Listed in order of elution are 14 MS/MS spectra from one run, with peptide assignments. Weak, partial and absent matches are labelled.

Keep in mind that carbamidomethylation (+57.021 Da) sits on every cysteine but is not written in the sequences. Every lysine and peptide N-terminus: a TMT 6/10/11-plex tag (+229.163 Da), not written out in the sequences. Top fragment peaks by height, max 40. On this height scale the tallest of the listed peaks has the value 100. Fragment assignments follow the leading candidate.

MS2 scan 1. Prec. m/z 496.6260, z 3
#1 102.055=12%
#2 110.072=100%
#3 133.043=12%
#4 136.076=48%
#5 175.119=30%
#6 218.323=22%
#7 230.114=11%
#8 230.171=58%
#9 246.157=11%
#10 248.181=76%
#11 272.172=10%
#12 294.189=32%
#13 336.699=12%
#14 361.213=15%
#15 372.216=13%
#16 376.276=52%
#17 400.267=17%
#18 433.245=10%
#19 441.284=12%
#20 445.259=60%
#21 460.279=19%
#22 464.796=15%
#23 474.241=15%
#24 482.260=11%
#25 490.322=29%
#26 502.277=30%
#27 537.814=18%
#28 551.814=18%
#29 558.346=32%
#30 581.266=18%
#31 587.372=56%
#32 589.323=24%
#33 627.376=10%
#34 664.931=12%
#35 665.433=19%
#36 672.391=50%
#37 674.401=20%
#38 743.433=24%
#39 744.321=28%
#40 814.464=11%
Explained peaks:
y1 +K: 376.276
y2 +N: 490.322
y3 +P: 587.372
y3++: 294.189
y4 +S: 674.401
b3 +SAG: 445.259
b4 +I: 558.346
b5 +N: 672.391
b6 +A: 743.433
b7 +A: 814.464
internal AAS: 230.114
tag ion: 230.171
Proposed peptide: SAGINAASPNK
Conf.: 0.99
Precursor mass error: +3.5 ppm
Cleavages seen: 8 of 10
Measured neutral mass: 1486.856 Da

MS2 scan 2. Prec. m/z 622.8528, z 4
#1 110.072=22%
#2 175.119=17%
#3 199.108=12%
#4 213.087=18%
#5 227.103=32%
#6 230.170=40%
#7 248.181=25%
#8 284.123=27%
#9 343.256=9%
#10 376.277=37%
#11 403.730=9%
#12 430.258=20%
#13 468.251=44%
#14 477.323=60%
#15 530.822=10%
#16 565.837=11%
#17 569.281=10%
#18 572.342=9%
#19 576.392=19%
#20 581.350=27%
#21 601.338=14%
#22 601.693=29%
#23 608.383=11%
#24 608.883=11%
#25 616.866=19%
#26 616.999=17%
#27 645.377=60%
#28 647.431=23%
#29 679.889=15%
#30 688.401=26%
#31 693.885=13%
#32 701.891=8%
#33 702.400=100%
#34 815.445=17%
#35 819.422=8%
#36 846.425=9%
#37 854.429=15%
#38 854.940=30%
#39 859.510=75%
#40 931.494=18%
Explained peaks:
y1 +K: 376.277
y2 +T: 477.323
y3 +V: 576.392
y4 +A: 647.431
y6 +PN(+0.98): 859.510
y6++: 430.258
b6++: 530.822
b7++ +T: 581.350
b8++ +A: 616.866
b9++ +G: 645.377
b10++ +N: 702.400
b12++ +PE: 815.445
b7-H2O++: 572.342
b10-NH3++: 693.885
internal PE-CO: 199.108
internal PN(+0.98): 213.087
internal PE: 227.103
internal PN(+0.98)A: 284.123
tag ion: 230.170
Proposed peptide: KTEAATTAGNPEPN(+0.98)AVTK
Conf.: 0.90
Precursor mass error: +1.3 ppm
Cleavages seen: 10 of 17
Measured neutral mass: 2487.382 Da

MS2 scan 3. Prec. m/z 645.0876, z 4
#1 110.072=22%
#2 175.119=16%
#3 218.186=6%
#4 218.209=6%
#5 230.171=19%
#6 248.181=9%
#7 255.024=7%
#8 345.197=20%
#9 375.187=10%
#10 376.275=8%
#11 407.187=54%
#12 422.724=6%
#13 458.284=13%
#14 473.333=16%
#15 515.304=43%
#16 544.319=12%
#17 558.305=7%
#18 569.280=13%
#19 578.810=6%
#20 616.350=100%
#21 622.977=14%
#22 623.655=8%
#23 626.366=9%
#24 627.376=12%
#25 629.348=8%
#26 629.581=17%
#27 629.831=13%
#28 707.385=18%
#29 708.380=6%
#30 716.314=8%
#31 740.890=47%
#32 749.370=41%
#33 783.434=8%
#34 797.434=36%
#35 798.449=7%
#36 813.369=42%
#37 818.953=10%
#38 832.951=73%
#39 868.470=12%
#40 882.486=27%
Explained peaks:
y1 +R: 175.119
y5: 569.280
y6 +M(+15.99): 716.314
y7 +P: 813.369
y7++: 407.187
b3 +QEA: 558.305
b4 +A: 629.348
b12++: 740.890
b13++ +I: 797.434
b14++ +A: 832.951
b15++ +V: 882.486
y7-CH4SO: 749.370
y7-CH4SO++: 375.187
immonium H: 110.072
tag ion: 230.171
Proposed peptide: QEAAQLDRPGQGIAVPM(+15.99)GEAHR with an M+1 precursor
Conf.: 0.80
Lower-ranked matches: QEAAQLDRPGQGIAVP(+15.99)MGEAHR with an M+1 precursor - 0.05
Measured neutral mass: 2576.321 Da (M+1 peak)

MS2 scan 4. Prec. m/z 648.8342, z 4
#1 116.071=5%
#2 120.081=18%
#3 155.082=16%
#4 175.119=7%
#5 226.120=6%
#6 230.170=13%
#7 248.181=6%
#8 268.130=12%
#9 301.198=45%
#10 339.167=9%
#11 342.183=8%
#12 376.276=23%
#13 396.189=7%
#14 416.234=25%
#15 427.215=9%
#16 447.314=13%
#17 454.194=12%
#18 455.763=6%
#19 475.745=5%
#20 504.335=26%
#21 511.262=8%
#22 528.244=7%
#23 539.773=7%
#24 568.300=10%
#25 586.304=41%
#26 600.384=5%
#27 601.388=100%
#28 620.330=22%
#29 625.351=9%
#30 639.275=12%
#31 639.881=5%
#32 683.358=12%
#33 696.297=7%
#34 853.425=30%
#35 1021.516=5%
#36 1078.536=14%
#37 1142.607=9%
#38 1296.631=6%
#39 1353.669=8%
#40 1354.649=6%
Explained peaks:
y1 +K: 376.276
y2 +A: 447.314
y3 +G: 504.335
y4 +P: 601.388
y4++: 301.198
y10: 1142.607
y11++ +P: 620.330
b2 +GE: 416.234
b4 +P(+15.99)G: 586.304
b5 +P: 683.358
b7 +P(+15.99)G: 853.425
b9 +PA: 1021.516
b10 +G: 1078.536
b12 +FA: 1296.631
b13 +G: 1353.669
b4-H2O: 568.300
internal GP: 155.082
internal QP: 226.120
internal P(+15.99)GP: 268.130
internal P(+15.99)GPA: 339.167
internal P(+15.99)GPAG: 396.189
internal PP(+15.99)GAD: 454.194
immonium F: 120.081
tag ion: 230.170
Proposed peptide: GEP(+15.99)GPP(+15.99)GPAGFAGPP(+15.99)GADGQPGAK
Conf.: 0.70
Measured neutral mass: 2591.308 Da

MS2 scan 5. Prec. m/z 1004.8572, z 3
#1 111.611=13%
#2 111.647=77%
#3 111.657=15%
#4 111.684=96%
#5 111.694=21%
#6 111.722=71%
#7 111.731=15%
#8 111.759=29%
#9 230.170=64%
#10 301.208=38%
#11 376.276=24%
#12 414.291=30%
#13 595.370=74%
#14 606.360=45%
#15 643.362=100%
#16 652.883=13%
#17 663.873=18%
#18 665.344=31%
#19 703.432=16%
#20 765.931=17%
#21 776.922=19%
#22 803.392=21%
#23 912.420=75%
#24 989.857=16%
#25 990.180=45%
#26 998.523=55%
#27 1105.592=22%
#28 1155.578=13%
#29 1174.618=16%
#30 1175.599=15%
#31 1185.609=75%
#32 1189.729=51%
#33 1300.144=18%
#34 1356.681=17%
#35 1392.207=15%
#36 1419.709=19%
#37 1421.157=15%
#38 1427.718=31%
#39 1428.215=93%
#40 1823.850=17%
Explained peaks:
y1 +K: 376.276
y4 +QAQ: 703.432
y6 +KE: 1189.729
y6++: 595.370
y7++ +D: 652.883
y9++ +PE(+21.98): 776.922
y16++: 1105.592
y17++ +C: 1185.609
y19++ +ND: 1300.144
y20++ +I: 1356.681
b1 +A: 301.208
b2 +I: 414.291
b4 +ND: 643.362
b5 +C: 803.392
b17++: 1155.578
tag ion: 230.170
Proposed peptide: AINDCPTSSLATPEDKEQAQK and a sodium ion in place of a proton (+21.982 Da), position not fixed by the fragments
Conf.: 0.40
Measured neutral mass: 3011.550 Da

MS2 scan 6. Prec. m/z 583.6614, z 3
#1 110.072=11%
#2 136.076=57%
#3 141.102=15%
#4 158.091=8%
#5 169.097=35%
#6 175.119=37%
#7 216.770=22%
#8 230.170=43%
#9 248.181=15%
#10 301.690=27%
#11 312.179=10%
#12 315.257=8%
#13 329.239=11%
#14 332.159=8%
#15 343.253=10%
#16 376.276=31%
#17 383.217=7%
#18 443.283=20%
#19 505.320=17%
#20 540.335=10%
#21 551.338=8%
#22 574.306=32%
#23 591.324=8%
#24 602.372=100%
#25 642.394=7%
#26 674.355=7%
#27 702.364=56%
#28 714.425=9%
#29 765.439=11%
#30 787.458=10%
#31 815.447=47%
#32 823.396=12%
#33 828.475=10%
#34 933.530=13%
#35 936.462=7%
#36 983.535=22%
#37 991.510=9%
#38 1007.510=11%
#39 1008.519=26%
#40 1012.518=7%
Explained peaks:
y1 +K: 376.276
y2 +E: 505.320
y3 +P: 602.372
y3++: 301.690
y4 +Y: 765.439
y4++: 383.217
y6 +PA: 933.530
b3 +TQD: 574.306
b4 +Q: 702.364
b5 +L: 815.447
b7 +PA: 983.535
a5: 787.458
internal PA-CO: 141.102
internal PA: 169.097
internal PAY: 332.159
immonium Y: 136.076
tag ion: 230.170
Proposed peptide: TQDQLPAYPEK with an M+1 precursor
Conf.: 0.99
Cleavages seen: 7 of 10
Measured neutral mass: 1747.962 Da (M+1 peak)

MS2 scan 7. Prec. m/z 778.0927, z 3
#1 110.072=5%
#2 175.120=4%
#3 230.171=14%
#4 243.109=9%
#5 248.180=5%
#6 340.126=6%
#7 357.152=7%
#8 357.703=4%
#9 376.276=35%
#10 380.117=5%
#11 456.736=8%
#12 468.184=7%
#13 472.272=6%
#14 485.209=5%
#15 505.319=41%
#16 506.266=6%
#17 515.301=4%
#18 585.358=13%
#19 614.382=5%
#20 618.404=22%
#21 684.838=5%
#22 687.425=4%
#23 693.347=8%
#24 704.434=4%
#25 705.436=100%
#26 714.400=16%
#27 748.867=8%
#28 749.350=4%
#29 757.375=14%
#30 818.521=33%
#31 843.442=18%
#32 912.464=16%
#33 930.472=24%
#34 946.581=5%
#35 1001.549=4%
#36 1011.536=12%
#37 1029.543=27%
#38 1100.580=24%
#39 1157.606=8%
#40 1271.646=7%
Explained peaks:
y1 +K: 376.276
y2 +E: 505.319
y3 +L: 618.404
y4 +S: 705.436
y5 +I: 818.521
y6 +Q: 946.581
b2 +NQ: 472.272
b3 +L: 585.358
b4 +E: 714.400
b5 +E: 843.442
b6 +S: 930.472
b7 +V: 1029.543
b8 +A: 1100.580
b9 +G: 1157.606
b10 +N: 1271.646
y4-H2O: 687.425
b6-H2O: 912.464
b7-H2O: 1011.536
a7: 1001.549
internal NQ: 243.109
internal NNQ: 357.152
tag ion: 230.171
Proposed peptide: NQLEESVAGNNQISLEK with an M+1 precursor
Conf.: 0.99
Cleavages seen: 15 of 16
Measured neutral mass: 2331.256 Da (M+1 peak)

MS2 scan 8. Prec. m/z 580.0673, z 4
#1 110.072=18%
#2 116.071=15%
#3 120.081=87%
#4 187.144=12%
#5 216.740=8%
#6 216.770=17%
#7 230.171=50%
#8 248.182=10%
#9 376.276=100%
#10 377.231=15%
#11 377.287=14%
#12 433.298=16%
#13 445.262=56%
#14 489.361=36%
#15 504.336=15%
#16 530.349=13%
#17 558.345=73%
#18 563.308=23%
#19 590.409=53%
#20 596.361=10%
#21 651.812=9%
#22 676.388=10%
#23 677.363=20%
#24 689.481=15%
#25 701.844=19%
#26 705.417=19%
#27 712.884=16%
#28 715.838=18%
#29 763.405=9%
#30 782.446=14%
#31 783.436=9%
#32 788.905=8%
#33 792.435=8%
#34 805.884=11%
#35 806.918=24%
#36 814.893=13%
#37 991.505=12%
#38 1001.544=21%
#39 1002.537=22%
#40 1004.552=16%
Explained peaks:
y1 +K: 376.276
y2 +I: 489.361
y3 +T: 590.409
y4 +V: 689.481
y10++: 677.363
y11++ +A: 712.884
y12++ +T: 763.405
y13++ +S: 806.918
b2 +SQ: 445.262
b3 +I: 558.345
b4 +F: 705.417
a3: 530.349
immonium F: 120.081
tag ion: 230.171
Proposed peptide: SQIFSTASDNQPTVTIK with a sodium ion in place of a proton (+21.982 Da) (unlocalised)
Conf.: 0.90
Measured neutral mass: 2316.240 Da

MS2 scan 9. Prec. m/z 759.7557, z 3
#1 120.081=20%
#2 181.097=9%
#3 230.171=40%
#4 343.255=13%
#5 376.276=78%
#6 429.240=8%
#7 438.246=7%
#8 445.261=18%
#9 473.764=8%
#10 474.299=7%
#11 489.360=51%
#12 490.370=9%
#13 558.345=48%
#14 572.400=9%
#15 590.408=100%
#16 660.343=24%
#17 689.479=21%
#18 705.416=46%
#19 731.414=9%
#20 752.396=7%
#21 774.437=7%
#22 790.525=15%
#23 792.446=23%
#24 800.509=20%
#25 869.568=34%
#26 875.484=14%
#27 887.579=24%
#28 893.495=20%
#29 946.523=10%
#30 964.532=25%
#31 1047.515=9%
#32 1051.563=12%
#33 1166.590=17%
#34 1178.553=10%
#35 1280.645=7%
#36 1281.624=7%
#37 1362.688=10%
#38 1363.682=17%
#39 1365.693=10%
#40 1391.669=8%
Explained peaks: no ion series assigned
Proposed peptide: none found
Measured neutral mass: 2276.245 Da

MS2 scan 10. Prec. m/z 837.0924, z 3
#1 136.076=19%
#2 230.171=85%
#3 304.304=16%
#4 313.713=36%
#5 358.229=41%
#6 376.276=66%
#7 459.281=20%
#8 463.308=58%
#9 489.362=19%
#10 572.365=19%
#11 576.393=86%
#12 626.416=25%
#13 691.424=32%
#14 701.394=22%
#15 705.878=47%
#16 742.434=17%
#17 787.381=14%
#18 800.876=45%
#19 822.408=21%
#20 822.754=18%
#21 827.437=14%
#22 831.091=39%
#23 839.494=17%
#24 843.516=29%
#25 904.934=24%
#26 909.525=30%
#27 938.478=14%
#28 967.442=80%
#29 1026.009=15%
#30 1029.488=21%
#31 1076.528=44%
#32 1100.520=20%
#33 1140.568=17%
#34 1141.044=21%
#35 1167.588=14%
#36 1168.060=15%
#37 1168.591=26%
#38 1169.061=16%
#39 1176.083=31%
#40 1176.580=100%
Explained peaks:
y1 +K: 376.276
y2 +S: 463.308
y3 +I: 576.393
y4 +D: 691.424
y6 +AF: 909.525
y14++: 904.934
y16++ +IE: 1026.009
y17++ +T: 1076.528
b1 +Q: 358.229
b2 +T: 459.281
b3 +I: 572.365
b4 +E: 701.394
b9-H2O: 1140.568
prec-H2O+++: 831.091
immonium Y: 136.076
tag ion: 230.171
Proposed peptide: QTIENSQGAYQEAFDISK + a sodium ion in place of a proton (+21.982 Da) (site open)
Conf.: 0.90
Measured neutral mass: 2508.255 Da

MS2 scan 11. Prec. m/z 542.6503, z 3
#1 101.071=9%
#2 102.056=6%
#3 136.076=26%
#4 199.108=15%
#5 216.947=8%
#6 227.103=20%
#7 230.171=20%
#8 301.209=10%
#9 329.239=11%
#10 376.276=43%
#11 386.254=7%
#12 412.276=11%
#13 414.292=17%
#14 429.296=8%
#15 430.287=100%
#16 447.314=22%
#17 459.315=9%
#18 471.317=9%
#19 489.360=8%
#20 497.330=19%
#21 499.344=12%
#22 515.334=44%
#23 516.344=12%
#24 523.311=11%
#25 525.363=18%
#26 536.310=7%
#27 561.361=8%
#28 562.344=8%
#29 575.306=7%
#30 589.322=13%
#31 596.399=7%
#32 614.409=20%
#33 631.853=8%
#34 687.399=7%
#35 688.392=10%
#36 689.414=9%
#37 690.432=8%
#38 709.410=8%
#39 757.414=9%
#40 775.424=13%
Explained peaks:
y1 +K: 376.276
y2 +M(+15.99): 523.311
b3 +FLA: 561.361
b4 +Q: 689.414
y2-CH4SO: 459.315
immonium Q: 101.071
immonium E: 102.056
tag ion: 230.171
Proposed peptide: FLAQTEALM(+15.99)K
Conf.: 0.55
Measured neutral mass: 1624.929 Da

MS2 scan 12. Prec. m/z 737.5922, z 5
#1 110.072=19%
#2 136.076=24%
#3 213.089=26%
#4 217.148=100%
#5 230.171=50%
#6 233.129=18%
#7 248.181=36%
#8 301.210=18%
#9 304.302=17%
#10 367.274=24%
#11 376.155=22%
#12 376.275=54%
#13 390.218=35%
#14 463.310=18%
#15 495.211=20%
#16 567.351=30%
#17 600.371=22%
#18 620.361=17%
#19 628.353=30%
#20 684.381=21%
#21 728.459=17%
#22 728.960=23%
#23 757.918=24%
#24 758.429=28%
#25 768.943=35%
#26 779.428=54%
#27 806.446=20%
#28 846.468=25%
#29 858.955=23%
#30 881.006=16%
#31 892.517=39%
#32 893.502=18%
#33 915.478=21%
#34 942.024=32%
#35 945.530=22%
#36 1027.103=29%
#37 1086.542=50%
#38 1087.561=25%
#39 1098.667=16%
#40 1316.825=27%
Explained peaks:
y1 +K: 376.275
y2 +S: 463.310
y3 +H: 600.371
y13++: 893.502
y14++ +P: 942.024
y14+++: 628.353
b3 +HSL: 567.351
b5 +PD: 779.428
b5++: 390.218
b6 +L: 892.517
internal PYD: 376.155
immonium H: 110.072
immonium Y: 136.076
tag ion: 230.171
Proposed peptide: HSLPDLPYDYGALEPHINAQIMQLHHSK with an M+1 precursor
Conf.: 0.90
Cleavages seen: 8 of 27
Measured neutral mass: 3682.925 Da (M+1 peak)

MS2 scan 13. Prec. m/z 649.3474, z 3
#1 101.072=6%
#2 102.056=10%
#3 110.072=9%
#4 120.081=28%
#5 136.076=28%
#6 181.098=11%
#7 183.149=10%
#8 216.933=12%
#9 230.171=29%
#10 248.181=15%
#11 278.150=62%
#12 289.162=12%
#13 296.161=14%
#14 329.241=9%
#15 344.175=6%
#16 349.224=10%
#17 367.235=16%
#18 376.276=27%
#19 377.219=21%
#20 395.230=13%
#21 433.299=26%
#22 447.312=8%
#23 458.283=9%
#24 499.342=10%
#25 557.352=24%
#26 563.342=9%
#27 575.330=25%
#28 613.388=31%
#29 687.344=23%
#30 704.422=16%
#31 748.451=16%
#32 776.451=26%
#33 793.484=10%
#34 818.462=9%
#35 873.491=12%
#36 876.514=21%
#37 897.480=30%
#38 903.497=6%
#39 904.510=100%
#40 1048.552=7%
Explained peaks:
y2 +NR: 289.162
y6: 687.344
y6++: 344.175
y8 +PL: 897.480
b2 +DL: 458.283
b3 +V: 557.352
b4 +F: 704.422
b5 +N: 818.462
b7 +TE: 1048.552
internal PLPS: 395.230
immonium E: 102.056
immonium F: 120.081
tag ion: 230.171
Proposed peptide: DLVFNTEPLPSVDNR with an M+1 precursor
Conf.: 0.99
Cleavages seen: 7 of 14
Measured neutral mass: 1945.020 Da (M+1 peak)

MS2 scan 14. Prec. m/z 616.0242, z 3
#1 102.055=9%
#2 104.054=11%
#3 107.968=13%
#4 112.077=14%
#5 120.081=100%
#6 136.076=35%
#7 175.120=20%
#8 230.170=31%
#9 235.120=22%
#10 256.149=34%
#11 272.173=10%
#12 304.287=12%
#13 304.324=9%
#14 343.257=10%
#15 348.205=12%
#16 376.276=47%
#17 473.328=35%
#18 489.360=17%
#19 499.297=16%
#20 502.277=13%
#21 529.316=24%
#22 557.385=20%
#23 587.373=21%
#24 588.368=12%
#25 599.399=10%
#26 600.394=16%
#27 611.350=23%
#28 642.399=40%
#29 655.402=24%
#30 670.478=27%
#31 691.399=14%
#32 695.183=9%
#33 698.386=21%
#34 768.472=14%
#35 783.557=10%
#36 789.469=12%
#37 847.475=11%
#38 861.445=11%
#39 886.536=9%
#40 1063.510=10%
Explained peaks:
y1 +R: 175.120
y5: 611.350
y6 +S: 698.386
y7 +Y: 861.445
y9 +N(+0.98)S: 1063.510
b1 +L: 343.257
b3 +LT: 557.385
b4 +L: 670.478
b5 +L: 783.557
immonium E: 102.055
immonium Y: 136.076
tag ion: 230.170
Proposed peptide: LLTLLN(+0.98)SYSPPELR
Conf.: 0.90
Precursor mass error: +3.1 ppm
Cleavages seen: 8 of 13
Measured neutral mass: 1845.051 Da

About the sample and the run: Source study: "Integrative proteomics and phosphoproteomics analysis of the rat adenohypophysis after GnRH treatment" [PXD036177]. The origin of the sample is Rattus norvegicus. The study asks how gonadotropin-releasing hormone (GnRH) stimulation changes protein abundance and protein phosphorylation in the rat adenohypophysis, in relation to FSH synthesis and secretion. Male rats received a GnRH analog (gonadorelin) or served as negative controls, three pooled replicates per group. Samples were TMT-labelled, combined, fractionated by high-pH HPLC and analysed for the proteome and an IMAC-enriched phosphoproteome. Sample conditions: material: adenohypophysis; multiplexed conditions: negative control and GnRH (gonadorelin) treated. Proteolysis: trypsin. Measured on Q Exactive HF (HCD).